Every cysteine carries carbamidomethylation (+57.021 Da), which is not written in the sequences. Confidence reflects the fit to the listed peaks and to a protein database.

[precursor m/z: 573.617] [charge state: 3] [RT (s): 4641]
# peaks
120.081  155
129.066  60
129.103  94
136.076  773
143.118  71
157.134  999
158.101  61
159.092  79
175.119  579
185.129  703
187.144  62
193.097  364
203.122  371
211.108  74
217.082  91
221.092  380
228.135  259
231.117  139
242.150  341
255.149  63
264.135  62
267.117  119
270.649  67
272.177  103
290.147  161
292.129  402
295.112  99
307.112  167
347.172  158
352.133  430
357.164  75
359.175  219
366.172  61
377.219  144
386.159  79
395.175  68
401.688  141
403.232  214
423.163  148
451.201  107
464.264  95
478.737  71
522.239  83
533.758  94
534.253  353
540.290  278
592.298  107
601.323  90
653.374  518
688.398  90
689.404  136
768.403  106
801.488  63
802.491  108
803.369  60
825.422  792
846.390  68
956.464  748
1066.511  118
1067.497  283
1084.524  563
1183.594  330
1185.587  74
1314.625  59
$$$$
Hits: {"IAGYMVQMGDLHLDR": "99%"}
Modifications: none
Molecular formula: C74H119N21O22S2
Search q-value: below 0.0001
From protein: Chorismate synthase (aroC, A1BA52)
Residues: 154-168
Observed mass: 1717.829 Da
Stretches of unproven order: I1-A2
Annotation: internal AG at 129.066 | immonium Y at 136.076 | a(2) at 157.134 | y(1) at 175.119 | b(2) at 185.129 | internal GY-CO at 193.097 | internal MV-CO at 203.122 | internal GY at 221.092 | internal VQ at 228.135 | internal MV at 231.117 | b(3) at 242.150 | internal YM-CO at 267.117 | y(4) 2+ at 270.649 | y(2) at 290.147 | internal AGY at 292.129 | internal YM at 295.112 | internal GYM at 352.133 | internal MVQ at 359.175 | y(3) at 403.232 | internal GYMV at 451.201 | y(8) 2+ at 478.737 | internal YMVQ at 522.239 | y(9)-H2O 2+ at 533.758 | y(9)-NH3 2+ at 534.253 | y(4) at 540.290 | y(10) 2+ at 592.298 | y(5) at 653.374 | y(6) at 768.403 | y(7) at 825.422 | y(8) at 956.464 | y(9)-H2O at 1066.511 | y(9)-NH3 at 1067.497 | y(9) at 1084.524 | y(10) at 1183.594 | y(11) at 1314.625

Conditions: Organism: Paracoccus denitrificans PD1222. Digest: trypsin. Data were collected on Q Exactive.